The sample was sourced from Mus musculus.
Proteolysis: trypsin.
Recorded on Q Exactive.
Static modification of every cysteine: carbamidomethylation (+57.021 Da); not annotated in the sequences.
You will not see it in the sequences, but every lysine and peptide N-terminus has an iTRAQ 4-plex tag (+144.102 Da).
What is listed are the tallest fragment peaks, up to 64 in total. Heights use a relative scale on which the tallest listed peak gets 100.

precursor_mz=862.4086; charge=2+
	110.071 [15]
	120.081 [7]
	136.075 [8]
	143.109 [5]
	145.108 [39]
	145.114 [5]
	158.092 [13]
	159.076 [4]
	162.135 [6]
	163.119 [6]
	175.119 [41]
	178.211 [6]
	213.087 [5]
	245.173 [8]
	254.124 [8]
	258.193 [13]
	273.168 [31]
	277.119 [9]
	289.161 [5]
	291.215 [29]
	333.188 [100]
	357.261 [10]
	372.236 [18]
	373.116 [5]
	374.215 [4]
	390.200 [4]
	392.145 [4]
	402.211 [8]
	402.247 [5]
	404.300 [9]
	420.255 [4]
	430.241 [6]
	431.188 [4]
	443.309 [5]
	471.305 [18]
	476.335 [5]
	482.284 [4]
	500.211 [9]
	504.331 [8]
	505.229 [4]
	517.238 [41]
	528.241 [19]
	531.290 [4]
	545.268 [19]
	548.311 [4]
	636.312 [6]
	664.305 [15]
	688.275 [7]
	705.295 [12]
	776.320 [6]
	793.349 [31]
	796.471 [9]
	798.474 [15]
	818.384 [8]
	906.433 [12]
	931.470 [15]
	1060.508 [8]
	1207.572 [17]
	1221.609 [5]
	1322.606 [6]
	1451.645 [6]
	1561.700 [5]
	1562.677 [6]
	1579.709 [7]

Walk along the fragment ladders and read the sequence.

The 2+ precursor at m/z 862.4086 corresponds to a neutral mass of 1722.803 Da.

y-ion series, C-terminus onward, starting at 19.018 (water plus a proton):
y1 175.119: +156.101 = R
y3 333.188: +158.069 = maybe A + S, or G + T; order not shown
y5 545.268: +212.080 = maybe D + P; order not shown
y6 705.295: +160.027 = C(+57.02)
y7 818.384: +113.089 = L/I
y8 931.470: +113.086 = L/I
y9 1060.508: +129.038 = E
y10 1207.572: +147.064 = F
y11 1322.606: +115.034 = D
y12 1451.645: +129.039 = E
Delta mass, final y ion to intact peptide (MH+): 272.16 = Q with the terminal +144.10

Stepping through the b ions from the N-terminus, beginning from a proton (1.007):
b1 273.168: +272.161 = Q with the terminal +144.10
b2 402.211: +129.043 = E
b3 517.238: +115.027 = D
b4 664.305: +147.067 = F
b5 793.349: +129.044 = E
b6 906.433: +113.084 = L/I

So far the sequence reads QEDFELLC(212.080 Da)(158.069 Da)R, with masses in place of the unread parts. Each L may be isoleucine.

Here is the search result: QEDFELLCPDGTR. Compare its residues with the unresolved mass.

- PD: calculated 212.080, observed 212.080
- GT: calculated 158.069, observed 158.069
The whole peptide comes to 1722.800 Da, against 1722.803 measured.

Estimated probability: 0.99
Assigned peaks: 175.119 [y1], 333.188 [y3], 545.268 [y5], 705.295 [y6], 818.384 [y7], 931.470 [y8], 1060.508 [y9], 1207.572 [y10], 1322.606 [y11], 1451.645 [y12], 273.168 [b1], 402.211 [b2], 517.238 [b3], 664.305 [b4], 793.349 [b5], 906.433 [b6], 158.092 [y1-NH3], 431.188 [y4-NH3], 528.241 [y5-NH3], 688.275 [y6-NH3], 500.211 [b3-NH3], 776.320 [b5-NH3], 245.173 [a1], 374.215 [a2], 636.312 [a4], 159.076 [int GT], 213.087 [int PD], 277.119 [int FE], 373.116 [int CPD], 390.200 [int FEL], 392.145 [int EDF], 505.229 [int DFEL], 120.081 [immonium F], 145.108 [intact tag]